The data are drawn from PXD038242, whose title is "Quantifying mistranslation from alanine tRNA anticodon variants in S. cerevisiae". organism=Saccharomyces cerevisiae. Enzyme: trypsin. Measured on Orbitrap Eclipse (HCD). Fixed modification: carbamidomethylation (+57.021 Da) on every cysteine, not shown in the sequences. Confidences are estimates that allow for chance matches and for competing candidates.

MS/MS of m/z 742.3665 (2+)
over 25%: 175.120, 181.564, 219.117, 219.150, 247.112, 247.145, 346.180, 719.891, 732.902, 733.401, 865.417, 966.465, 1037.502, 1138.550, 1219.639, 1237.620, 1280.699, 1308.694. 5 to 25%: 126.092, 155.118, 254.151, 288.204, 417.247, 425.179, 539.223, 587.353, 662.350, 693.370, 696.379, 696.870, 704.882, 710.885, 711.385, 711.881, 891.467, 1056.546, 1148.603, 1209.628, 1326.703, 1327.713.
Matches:
  M(ox)VVTATGDNTFVGR | confident, 99%
Molecular formula: C62H102N18O22S
Monoisotopic mass: 1482.7137 Da
Precursor error: +3.2 ppm
Backbone bonds with an ion: 7 of 13
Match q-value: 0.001
Observed mass: 1482.718 Da
Termini: one end was not made by the enzyme
Peak annotations:
m/z 175.12: y1+
m/z 219.12: a2+
m/z 219.15: int(FV-CO)
m/z 247.11: b2+
m/z 247.15: int(FV)
m/z 346.18: b3+
m/z 693.37: y6+
m/z 865.42: y8+
m/z 966.47: y9+
m/z 1037.50: y10+
m/z 1138.55: y11+
m/z 1237.62: y12+